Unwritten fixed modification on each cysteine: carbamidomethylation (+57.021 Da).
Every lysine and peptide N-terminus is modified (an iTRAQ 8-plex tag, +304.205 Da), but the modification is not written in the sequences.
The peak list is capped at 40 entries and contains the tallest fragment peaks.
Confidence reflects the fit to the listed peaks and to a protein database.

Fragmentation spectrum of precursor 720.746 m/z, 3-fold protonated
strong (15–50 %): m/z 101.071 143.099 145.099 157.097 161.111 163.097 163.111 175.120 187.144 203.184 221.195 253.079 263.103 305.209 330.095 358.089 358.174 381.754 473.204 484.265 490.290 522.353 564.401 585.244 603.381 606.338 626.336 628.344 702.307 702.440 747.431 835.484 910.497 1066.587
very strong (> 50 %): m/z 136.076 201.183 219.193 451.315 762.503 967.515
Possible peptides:
#1 SLGGQYGVQGFPTIK, probability 0.99
Modifications: only the fixed ones | Formula: C85[13C]14H158N24[15N]2O27 | Theoretical neutral mass: 2159.2200 Da | Bond coverage: 7 of 14
What each peak is:
immonium Q 101.071
immonium Y 136.076
y4++ 381.754
y1 451.315
y2 564.401
b5 747.431
y4 762.503
b6 910.497
b7 967.515
b8 1066.587

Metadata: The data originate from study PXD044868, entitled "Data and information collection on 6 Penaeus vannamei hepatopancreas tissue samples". The sample was prepared from Penaeus vannamei. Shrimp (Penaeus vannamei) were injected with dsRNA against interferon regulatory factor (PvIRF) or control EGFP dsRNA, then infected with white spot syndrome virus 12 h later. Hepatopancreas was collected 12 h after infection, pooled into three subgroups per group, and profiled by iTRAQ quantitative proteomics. Sample conditions: material: hepatopancreas; treatment: white spot syndrome virus infection; time: 12 h post infection. Protein digestion was performed with trypsin. Acquisition instrument: Q Exactive HF.